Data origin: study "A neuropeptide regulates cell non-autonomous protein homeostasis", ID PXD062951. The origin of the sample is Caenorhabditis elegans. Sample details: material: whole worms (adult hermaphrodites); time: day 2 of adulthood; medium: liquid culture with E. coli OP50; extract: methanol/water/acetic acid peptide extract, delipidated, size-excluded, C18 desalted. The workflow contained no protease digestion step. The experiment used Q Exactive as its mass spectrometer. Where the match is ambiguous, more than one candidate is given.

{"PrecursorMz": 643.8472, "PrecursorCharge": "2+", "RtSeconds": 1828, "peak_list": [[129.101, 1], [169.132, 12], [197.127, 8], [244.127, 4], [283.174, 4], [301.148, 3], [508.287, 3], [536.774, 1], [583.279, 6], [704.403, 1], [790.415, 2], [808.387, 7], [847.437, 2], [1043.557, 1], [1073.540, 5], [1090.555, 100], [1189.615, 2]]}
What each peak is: 1090.555 y12; 169.132 a2; 197.127 b2; 808.387 y9; 583.279 y6; 283.174 internal PGK; 244.127 y2; 301.148 y3; 508.287 internal PGKPGA; 1189.615 y13; 1043.557 b12; 704.403 b8
Putative peptide: PVPGKPGAPGQGPQ
Est. probability: 90%
Molecular formula: C57H91N17O17; Monoisotopic mass: 1285.6779 Da; Precursor mass error: +1.5 ppm; Organism: Caenorhabditis elegans; Neutral mass: 1285.680 Da